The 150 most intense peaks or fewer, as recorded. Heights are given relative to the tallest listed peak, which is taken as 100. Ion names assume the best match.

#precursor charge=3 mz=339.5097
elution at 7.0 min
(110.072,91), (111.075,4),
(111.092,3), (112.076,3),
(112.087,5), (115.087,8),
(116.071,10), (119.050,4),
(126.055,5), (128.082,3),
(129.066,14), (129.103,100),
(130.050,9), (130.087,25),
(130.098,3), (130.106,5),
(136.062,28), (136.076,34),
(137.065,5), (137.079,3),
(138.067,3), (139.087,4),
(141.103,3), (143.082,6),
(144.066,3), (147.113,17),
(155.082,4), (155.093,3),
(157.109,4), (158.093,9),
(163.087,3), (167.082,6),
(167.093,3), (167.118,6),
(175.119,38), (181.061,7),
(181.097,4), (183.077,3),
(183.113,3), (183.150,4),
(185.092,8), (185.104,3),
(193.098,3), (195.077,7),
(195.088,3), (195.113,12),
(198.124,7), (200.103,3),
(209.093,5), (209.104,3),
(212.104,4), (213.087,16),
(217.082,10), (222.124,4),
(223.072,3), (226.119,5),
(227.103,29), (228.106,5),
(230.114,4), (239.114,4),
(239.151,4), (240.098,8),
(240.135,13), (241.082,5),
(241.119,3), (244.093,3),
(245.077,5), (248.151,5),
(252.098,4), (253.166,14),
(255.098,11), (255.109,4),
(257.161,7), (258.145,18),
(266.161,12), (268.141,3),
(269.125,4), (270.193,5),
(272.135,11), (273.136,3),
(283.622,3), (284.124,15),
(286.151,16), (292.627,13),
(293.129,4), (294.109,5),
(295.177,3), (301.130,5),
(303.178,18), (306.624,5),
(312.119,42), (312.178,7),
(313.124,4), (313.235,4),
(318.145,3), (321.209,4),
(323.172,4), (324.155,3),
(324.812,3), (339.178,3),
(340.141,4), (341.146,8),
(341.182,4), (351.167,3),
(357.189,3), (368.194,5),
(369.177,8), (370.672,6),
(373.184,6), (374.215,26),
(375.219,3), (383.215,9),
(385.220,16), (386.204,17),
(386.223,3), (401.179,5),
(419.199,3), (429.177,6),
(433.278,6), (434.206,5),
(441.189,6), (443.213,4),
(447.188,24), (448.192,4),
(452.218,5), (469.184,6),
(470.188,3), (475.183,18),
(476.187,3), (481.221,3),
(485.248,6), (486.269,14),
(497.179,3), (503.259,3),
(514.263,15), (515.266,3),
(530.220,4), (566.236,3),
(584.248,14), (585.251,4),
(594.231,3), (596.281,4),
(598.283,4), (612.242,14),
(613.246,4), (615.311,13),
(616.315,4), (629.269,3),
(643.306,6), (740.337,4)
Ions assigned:
  175.119 y1 +R
  303.178 y2 +Q
  374.215 y3 +A
  503.259 y4 +E
  452.218 y7^2+ +RDE
  270.193 b2 +IR
  385.220 b3 +D
  514.263 b4 +E
  643.306 b5 +E
  157.109 y1-H2O
  158.093 y1-NH3
  286.151 y2-NH3
  357.189 y3-NH3
  485.248 y4-H2O
  443.213 y7-H2O^2+
  253.166 b2-NH3
  368.194 b3-NH3
  486.269 a4
  615.311 a5
  112.087 imm. R-NH3
  375.219 y3 M+1
  386.223 b3 M+1
  515.266 b4 M+1
  616.315 a5 M+1
Best candidate: IRDEEAQR [0.99]
Modifications: none
Elemental formula: C40H69N15O16
Calculated monoisotopic mass: 1015.5047 Da
Mass error: +2.6 ppm
Share of listed intensity explained: 18%
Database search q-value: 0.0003
Source protein: Leucine-rich repeat-containing protein 45 (Lrrc45, Q8CIM1)
Residues: 639-646
Residues whose order the peaks leave open: none

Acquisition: This sample is of Mus musculus origin. Conditions of this sample: strain: C57BL/6J; material: isolated lung alveolar type 2 cells; genotype: Sftpc I73T knock-in (I73T/CreERT). Proteins were subjected to digestion with trypsin. Acquired on Q Exactive HF with HCD.